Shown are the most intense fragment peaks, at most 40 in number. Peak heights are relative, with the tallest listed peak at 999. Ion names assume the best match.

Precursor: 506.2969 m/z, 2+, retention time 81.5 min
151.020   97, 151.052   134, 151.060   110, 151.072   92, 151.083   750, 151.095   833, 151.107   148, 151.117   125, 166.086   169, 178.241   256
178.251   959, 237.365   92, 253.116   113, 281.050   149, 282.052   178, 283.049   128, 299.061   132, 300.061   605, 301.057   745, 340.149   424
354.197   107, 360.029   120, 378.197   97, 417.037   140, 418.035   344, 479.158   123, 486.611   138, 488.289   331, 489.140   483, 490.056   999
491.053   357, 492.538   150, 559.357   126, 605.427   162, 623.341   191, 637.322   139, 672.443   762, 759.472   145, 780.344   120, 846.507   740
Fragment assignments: y1 166.09; y2 253.12; y3 340.15; b5 559.36; y6 623.34; b6 672.44; b7 759.47; b8 846.51
Top hit: KLFLGLSSF (almost certain)
Chemical formula: C50H78N10O12 | Calculated monoisotopic mass: 1010.5801 Da | Precursor mass error: -0.8 ppm | Backbone bonds with an ion: 5 of 8 | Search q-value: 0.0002 | Protein: Metalloendopeptidase OMA1, mitochondrial (OMA1, Q96E52) | Location: 194-202 | Protein's organism: Homo sapiens | Neutral mass: 1010.579 Da | Order not shown by the fragments: K1-F3, L4-G5

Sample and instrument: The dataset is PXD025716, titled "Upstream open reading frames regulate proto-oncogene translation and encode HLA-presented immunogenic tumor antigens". Sample origin: Homo sapiens. Experimental condition: material: CD34-enriched hematopoietic progenitor cells from mobilized blood; clinical group: benign (no hematological malignancy); extract: HLA class I peptides (W6/32 immunoaffinity); method: nano-LC-MS/MS, Orbitrap Fusion Lumos, CID, positive. The peptides under study were measured in the absence of a protease digestion step. Tandem mass spectra were obtained by CID.